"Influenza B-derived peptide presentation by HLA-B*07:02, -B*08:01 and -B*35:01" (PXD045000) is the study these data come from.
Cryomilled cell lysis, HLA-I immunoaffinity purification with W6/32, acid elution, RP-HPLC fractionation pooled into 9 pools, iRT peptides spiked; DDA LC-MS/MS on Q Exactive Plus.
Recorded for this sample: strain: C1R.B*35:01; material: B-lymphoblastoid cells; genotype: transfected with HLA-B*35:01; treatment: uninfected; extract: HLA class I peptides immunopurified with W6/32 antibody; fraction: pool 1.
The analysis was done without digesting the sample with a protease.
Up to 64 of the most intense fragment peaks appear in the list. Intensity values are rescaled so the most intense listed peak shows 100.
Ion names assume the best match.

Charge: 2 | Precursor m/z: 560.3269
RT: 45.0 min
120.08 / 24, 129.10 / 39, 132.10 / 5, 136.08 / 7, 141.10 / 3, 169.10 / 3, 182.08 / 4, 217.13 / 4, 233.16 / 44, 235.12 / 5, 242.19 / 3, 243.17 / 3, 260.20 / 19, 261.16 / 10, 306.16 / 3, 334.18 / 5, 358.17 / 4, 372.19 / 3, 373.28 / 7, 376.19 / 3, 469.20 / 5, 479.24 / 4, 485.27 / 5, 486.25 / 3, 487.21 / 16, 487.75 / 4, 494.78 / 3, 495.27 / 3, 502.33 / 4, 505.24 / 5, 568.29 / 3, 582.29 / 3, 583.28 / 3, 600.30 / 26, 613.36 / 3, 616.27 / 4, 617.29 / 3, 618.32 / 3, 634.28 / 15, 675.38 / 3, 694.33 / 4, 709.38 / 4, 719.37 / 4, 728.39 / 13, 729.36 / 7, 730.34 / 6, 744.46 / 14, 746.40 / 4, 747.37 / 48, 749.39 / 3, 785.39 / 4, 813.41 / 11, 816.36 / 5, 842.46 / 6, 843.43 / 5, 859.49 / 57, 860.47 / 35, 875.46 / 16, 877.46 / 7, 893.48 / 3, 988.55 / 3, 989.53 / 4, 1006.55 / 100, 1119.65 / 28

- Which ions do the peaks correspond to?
  132.10  y1
260.20  y2
373.28  y3
502.33  y4
744.46  y6
859.49  y7
1006.55  y8
261.16  b2
376.19  b3
618.32  b5
747.37  b6
988.55  b8
494.78  b8²⁺
242.19  y2-H2O
243.17  y2-NH3
989.53  y8-NH3
495.27  y8-NH3²⁺
358.17  b3-H2O
729.36  b6-H2O
730.34  b6-NH3
843.43  b7-NH3
233.16  a2
719.37  a6
372.19  int NKE
485.27  int NKEI
487.21  int DNKE
505.24  int FDNK

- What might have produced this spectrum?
  IFDNKEIKL
Estimated probability: 0.99
Lower-ranked matches: none close

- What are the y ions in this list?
  y1, y2, y3, y4, y6, y7 and y8.

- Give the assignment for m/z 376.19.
  The ion b3 accounts for m/z 376.19: the first 3 residues (IFD), charge 1+.

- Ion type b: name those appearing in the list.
  b2, b3, b5, b6 and b8.